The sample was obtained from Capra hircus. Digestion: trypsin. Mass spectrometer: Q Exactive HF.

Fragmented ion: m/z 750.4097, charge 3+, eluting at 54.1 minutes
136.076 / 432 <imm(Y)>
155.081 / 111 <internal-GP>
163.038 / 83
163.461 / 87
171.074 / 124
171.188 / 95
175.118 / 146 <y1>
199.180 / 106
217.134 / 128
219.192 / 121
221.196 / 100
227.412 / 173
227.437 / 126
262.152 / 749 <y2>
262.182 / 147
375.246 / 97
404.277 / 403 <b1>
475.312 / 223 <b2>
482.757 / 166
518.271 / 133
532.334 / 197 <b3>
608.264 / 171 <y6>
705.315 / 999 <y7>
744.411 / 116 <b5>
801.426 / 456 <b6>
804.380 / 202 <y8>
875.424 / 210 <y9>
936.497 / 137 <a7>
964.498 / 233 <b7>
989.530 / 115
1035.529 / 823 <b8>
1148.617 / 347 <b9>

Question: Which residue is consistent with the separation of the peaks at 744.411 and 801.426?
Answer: They sit 57.015 apart, and that matches glycine (G) (residue mass 57.021).

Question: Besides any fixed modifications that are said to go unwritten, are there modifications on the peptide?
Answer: Yes, record an iTRAQ 8-plex tag on the N-terminus and deamidation on N5.

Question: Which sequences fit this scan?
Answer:
  (+304.21)-VAGPN(+0.98)GYAILLAVPGSSDSR 0.98

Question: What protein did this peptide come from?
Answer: RNA-binding protein 15 (RBM15, A0A8C2RSJ6), residues 908 to 927.